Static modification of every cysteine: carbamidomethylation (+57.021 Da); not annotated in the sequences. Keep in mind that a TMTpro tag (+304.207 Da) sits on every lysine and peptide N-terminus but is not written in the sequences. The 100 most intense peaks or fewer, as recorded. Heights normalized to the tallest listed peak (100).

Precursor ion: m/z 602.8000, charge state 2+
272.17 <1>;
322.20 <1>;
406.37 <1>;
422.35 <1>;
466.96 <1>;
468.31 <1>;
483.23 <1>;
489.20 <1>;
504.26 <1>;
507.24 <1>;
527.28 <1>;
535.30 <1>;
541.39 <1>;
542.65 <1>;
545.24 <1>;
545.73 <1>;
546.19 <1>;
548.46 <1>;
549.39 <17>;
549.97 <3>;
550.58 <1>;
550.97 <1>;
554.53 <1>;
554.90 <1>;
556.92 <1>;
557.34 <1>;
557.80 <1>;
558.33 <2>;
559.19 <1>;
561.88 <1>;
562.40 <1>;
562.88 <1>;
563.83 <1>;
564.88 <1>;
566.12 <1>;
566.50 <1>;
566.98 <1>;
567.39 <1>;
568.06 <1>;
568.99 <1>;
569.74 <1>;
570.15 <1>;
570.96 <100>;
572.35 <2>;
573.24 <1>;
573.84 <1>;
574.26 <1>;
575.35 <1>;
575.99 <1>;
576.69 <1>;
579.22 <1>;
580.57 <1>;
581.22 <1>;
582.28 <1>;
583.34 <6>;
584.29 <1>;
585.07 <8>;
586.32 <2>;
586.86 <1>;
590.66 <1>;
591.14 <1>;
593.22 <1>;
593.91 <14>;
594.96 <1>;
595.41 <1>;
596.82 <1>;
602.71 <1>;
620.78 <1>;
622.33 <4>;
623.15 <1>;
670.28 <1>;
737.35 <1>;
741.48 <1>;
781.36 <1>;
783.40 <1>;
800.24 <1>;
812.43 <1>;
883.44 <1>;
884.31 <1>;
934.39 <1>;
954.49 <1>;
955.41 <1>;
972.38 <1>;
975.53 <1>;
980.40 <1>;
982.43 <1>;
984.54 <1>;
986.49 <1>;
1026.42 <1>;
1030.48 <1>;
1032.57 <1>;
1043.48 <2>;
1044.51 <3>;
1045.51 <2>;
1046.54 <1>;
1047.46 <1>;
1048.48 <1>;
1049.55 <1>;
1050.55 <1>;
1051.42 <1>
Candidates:
* YDSAAAM(ox)R, 60%
Measured neutral mass: 1203.585 Da
Fragment ions: 622.33 -> y6, 583.34 -> b2, 593.91 -> parent-H2O²⁺, 584.29 -> b2 M+1, 623.15 -> y6 M+1

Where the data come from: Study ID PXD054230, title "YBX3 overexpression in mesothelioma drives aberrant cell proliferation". This one is from Homo sapiens. Experimental condition: material: cultured cells; extract: OOPS interface (RNA-bound proteins); mixed conditions: mesothelioma patient-derived cell lines 7T, 8T, 13T and healthy primary control cells. Protease for the digest: trypsin. Fragmentation: CID; instrument: Orbitrap Fusion Lumos. MS2 resolution: low (0.5 m/z tolerance).